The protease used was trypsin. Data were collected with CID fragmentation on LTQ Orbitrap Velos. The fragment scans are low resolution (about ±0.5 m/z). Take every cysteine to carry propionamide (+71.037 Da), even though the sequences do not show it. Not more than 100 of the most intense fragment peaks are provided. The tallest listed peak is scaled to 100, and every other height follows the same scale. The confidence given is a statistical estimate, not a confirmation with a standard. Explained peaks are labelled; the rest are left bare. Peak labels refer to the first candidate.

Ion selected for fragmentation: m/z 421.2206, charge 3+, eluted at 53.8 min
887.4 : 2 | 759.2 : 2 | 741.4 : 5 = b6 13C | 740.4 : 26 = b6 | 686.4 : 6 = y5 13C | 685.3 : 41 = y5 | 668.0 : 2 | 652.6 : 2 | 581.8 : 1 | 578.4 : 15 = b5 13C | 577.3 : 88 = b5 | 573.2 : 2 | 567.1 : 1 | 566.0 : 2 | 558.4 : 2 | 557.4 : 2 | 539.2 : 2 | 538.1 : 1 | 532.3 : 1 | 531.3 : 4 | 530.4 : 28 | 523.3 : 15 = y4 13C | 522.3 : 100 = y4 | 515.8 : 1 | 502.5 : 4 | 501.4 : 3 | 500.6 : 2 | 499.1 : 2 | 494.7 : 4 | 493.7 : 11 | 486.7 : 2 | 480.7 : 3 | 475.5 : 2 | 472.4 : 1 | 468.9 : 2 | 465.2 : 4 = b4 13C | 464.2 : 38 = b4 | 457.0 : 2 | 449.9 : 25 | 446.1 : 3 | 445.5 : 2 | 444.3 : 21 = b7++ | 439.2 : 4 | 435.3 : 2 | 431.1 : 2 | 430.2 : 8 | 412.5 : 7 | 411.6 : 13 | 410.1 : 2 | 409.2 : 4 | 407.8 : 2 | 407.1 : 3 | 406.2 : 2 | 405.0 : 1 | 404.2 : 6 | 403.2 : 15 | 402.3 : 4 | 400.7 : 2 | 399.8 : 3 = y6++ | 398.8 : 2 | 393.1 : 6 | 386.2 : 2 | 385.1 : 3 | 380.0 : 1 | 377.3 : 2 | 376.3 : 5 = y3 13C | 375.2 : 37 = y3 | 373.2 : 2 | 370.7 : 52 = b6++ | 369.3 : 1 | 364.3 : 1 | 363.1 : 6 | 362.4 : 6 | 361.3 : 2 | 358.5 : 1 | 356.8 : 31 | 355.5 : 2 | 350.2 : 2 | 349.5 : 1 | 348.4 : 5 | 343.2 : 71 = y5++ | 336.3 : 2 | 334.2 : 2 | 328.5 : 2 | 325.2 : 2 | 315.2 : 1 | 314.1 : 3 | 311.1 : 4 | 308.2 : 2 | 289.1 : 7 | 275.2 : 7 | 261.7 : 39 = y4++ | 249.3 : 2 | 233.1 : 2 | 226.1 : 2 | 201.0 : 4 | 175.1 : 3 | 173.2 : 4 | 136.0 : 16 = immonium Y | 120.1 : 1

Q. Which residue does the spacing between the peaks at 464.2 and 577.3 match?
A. The residue mass of leucine or isoleucine (L/I) is 113.1, which matches the gap of 113.1.

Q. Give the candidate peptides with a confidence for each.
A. KDGYLYFLDK
Conf.: 99%

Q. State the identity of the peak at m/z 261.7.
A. What appears at m/z 261.7 is y4++, namely the last 4 residues (FLDK), charge 2+.